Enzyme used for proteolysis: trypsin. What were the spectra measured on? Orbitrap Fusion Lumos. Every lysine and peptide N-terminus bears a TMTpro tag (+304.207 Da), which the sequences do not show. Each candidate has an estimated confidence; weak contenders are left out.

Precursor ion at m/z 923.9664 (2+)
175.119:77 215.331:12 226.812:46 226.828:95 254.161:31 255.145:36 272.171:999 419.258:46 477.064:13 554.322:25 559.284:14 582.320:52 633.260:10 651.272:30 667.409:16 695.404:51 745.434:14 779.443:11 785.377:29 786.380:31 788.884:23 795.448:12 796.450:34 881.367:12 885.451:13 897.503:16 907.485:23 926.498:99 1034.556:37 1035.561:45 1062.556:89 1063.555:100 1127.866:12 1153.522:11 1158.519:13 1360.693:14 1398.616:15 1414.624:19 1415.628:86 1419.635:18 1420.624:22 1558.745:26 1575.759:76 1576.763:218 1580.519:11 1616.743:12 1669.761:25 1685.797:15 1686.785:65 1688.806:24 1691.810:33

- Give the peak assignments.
  175.119 = y1 | 254.161 = y2-18 | 255.145 = y2-17 | 272.171 = y2 | 419.258 = b1 | 554.322 = a2 | 559.284 = y5 | 582.320 = b2 | 667.409 = a3 | 695.404 = b3 | 785.377 = y7 | 796.450 = b4 | 907.485 = b5-18 | 1034.556 = a6 | 1035.561 = a6 13C | 1062.556 = b6 | 1063.555 = b6 13C | 1558.745 = b11-17 | 1575.759 = b11

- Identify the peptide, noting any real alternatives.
  NYLTEHPEATDPR, probability 99%

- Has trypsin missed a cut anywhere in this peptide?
  No missed cleavages.

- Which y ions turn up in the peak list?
  y1, y2, y5 and y7.

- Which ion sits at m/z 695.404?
  It is b3 at m/z 695.404: the first 3 residues (NYL), charge 1+.

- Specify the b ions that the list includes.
  b1, b2, b3, b4, b6 and b11.